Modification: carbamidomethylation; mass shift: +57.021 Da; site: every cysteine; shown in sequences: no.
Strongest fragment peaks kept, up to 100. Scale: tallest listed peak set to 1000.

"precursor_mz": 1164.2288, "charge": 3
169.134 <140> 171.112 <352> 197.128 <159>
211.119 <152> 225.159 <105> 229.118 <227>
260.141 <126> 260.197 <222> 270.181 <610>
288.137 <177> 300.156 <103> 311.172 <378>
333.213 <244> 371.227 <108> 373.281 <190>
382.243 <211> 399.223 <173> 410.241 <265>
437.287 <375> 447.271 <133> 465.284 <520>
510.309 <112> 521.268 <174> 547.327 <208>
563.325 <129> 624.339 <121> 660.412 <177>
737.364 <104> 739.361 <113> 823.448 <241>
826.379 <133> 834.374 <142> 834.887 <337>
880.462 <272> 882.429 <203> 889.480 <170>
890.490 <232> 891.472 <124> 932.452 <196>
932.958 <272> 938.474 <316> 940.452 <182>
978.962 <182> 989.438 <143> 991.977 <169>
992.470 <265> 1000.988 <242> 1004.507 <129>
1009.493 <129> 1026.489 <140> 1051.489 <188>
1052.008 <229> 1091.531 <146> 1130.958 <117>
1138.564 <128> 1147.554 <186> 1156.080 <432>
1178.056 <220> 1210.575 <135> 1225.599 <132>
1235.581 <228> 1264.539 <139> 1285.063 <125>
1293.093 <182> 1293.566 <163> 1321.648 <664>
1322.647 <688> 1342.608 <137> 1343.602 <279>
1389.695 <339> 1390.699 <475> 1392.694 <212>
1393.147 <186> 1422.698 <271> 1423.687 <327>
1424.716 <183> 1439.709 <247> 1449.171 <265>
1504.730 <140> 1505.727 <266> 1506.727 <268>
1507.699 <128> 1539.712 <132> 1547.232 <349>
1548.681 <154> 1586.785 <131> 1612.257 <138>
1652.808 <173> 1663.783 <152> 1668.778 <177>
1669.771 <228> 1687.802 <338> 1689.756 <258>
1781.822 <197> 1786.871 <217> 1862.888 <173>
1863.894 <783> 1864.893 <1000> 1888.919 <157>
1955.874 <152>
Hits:
#1 GLVEPVNVVDNGDGTHTVTYTPSQ(+0.98)EGPYMVSVK [0.75]
#2 GLVEPVNVVDN(+0.98)GDGTHTVTYTPSQEGPYMVSVK [0.10]
#3 another sequence or form [0.15]
From protein: Filamin-B (FLNB, O75369)
Taxon: Homo sapiens
Matched peaks (first sequence): 333.213 = y3 +SVK; 563.325 = y5 +MV; 823.448 = y7 +PY; 880.462 = y8 +G; 1009.493 = y9 +E; 1138.564 = y10 +Q(+0.98); 1225.599 = y11 +S; 1322.647 = y12 +P; 1423.687 = y13 +T; 1687.802 = y15 +TY; 1786.871 = y16 +V; 1178.056 = y22++; 171.112 = b2 +GL; 270.181 = b3 +V; 399.223 = b4 +E; 992.470 = y9-NH3; 1669.771 = y15-H2O; 890.490 = b9-NH3; 1586.785 = b16-NH3; 1663.783 = b32-H2O++; 311.172 = int(PVN); 410.241 = int(PVNV); 624.339 = int(PVNVVD)

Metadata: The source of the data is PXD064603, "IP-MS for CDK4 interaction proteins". Taxonomy: Homo sapiens. The sample: strain: HEK-293T; material: cells; genotype: Flag empty vector; treatment: anti-Flag immunoprecipitation; time: 48 h after transfection; extract: Flag M2-agarose pull-down, SDS-PAGE. Enzyme: trypsin. The spectra come from Orbitrap Fusion Lumos, and fragmentation was by HCD.